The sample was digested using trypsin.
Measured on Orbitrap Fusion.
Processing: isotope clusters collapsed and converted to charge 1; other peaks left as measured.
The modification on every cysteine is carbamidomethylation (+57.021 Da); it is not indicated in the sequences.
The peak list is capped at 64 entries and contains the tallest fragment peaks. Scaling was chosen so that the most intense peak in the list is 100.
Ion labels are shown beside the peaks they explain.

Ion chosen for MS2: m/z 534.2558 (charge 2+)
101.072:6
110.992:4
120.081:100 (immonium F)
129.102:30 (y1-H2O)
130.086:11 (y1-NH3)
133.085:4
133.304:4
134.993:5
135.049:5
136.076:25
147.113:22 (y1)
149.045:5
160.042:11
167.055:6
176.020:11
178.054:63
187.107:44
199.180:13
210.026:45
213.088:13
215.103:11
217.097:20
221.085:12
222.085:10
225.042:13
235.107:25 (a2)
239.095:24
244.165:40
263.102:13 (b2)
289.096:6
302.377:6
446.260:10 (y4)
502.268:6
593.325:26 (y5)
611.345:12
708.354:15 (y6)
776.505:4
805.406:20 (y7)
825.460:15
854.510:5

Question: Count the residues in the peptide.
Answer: 9 amino acid residues.

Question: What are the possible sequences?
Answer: FDPDFGLEK (prob. 0.99)

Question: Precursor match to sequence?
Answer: Error -0.1 ppm vs. calculated m/z 534.2558.